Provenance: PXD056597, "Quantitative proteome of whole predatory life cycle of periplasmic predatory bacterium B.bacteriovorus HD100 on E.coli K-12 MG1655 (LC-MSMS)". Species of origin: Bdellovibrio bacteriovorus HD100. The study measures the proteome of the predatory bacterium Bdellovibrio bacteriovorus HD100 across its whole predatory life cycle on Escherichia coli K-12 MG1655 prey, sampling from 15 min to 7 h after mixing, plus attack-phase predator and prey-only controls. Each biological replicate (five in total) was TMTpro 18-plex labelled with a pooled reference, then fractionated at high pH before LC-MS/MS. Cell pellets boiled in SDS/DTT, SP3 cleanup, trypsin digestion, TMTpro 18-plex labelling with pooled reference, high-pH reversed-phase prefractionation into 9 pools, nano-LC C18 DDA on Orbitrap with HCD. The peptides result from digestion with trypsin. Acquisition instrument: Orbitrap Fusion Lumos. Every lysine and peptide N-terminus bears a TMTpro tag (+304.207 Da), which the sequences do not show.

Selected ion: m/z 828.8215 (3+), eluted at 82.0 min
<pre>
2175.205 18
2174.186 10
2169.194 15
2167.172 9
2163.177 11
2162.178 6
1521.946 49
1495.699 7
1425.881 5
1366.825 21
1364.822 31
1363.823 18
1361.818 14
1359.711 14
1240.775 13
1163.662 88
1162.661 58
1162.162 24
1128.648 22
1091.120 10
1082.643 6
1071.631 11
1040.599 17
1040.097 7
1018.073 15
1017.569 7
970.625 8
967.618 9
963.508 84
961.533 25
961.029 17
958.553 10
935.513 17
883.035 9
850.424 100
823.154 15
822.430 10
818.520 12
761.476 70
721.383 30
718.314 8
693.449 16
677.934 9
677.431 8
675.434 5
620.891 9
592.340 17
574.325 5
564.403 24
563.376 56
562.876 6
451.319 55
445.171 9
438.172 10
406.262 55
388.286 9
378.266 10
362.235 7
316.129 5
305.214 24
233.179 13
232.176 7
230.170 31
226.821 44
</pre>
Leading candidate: TWEEIPALDKELK
Match probability: 99%
Runners-up: none found
Modifications: only the fixed ones | Monoisotopic mass: 2483.4457 Da | Mass error: -1.2 ppm | Backbone bonds with an ion: 11 of 12 | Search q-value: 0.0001 | Protein match: Maltose/maltodextrin-binding periplasmic protein (malE, P0AEX9) | Position in protein: 154-166 | Observed mass: 2483.443 Da
What each peak is: 305.214 (whole tag); 316.129 (int. WE); 378.266 (a(1)); 406.262 (b(1)); 445.171 (int. WEE); 451.319 (y(1)); 563.376 (y(4)^2); 564.403 (y(2)); 574.325 (b(2)-H2O); 592.340 (b(2)); 620.891 (y(5)^2); 675.434 (y(3)-H2O); 677.431 (y(6)^2); 677.934 (y(6)^2 isotope); 693.449 (y(3)); 721.383 (b(3)); 761.476 (y(8)^2); 822.430 (a(4)); 850.424 (b(4)); 935.513 (a(5)); 958.553 (int. PALDKE); 961.029 (b(11)^2); 961.533 (b(11)^2 isotope); 963.508 (b(5)); 1017.569 (b(12)^2); 1018.073 (b(12)^2 isotope); 1040.097 (y(12)^2); 1040.599 (y(12)^2 isotope); 1240.775 (y(5)); 1359.711 (b(9)); 1521.946 (y(8))